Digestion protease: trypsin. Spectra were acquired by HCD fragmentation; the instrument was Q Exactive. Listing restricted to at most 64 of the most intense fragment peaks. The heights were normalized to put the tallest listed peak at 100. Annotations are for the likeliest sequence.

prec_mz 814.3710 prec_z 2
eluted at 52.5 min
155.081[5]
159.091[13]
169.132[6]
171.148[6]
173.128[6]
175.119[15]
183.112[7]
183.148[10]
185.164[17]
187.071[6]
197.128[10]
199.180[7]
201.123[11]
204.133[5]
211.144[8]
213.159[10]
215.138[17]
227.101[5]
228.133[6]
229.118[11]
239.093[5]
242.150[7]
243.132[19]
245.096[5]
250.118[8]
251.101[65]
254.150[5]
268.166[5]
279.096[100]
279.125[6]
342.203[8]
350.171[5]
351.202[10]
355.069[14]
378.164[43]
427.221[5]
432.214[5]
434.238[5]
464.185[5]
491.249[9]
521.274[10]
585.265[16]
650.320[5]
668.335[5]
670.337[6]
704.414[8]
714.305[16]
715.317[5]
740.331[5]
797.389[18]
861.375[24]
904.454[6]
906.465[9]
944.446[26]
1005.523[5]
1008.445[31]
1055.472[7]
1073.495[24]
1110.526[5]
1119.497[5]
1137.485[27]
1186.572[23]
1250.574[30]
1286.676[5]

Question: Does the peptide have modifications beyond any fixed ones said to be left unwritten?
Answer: Yes: oxidation on M10.

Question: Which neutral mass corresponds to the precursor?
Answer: Neutral mass = 2 × (m/z − 1.00728) = 1626.727 Da.

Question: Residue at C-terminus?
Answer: K = lysine.

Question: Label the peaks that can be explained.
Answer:
y3+: 351.202
y5+: 585.265
y6+: 714.305
y7+: 861.375
y8+: 1008.445
y9+: 1137.485
y10+: 1250.574
b2+: 279.096
b3+: 378.164
b4+: 491.249
y4-CH4SO+: 434.238
y8-CH4SO+: 944.446
y9-CH4SO+: 1073.495
y10-CH4SO+: 1186.572
a2+: 251.101
a3+: 350.171
internal VL-CO: 185.164
internal VL: 213.159
internal LE-CO: 215.138
internal LE: 243.132
internal VLE: 342.203

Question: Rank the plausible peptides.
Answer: DYVLEFFESM(ox)GFK
Match confidence: confident, 99%